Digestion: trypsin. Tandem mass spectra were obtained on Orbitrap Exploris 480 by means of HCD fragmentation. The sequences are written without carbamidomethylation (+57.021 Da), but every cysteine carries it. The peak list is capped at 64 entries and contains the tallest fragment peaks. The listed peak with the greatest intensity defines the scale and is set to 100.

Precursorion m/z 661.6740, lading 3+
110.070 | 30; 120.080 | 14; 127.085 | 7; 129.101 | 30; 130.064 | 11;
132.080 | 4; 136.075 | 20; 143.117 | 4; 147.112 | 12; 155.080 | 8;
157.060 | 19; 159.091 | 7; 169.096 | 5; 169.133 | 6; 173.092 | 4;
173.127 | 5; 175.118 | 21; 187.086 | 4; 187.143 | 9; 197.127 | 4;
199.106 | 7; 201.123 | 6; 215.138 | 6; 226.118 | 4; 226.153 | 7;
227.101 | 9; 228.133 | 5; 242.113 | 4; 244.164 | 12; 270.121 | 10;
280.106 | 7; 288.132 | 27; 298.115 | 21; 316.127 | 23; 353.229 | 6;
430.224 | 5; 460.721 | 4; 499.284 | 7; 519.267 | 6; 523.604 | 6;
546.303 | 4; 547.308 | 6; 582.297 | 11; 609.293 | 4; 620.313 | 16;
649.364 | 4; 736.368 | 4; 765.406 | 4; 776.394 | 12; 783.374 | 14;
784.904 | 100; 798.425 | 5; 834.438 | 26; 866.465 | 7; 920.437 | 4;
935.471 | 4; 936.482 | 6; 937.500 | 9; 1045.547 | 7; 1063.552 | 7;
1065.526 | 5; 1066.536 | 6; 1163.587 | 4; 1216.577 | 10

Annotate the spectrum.
175.12 y1+ +R | 519.27 y5+ | 620.31 y6+ +T | 783.37 y7+ +Y | 920.44 y8+ +H | 460.72 y8++ | 1216.58 y11+ +PAQ | 784.90 y14++ +PVR | 523.60 y14+++ | 834.44 y15++ +V | 316.13 b2+ +EW | 1063.55 b9+ | 776.39 y14-NH3++ | 298.12 b2-H2O+ | 1045.55 b9-H2O+ | 288.13 a2+ | 169.10 internal-PA | 169.13 internal-VP-CO | 197.13 internal-VP | 353.23 internal-PVR | 110.07 imm(H) | 136.08 imm(Y) | 159.09 imm(W)

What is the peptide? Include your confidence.
#1 EWVPVRPAQHYTMGGVR | high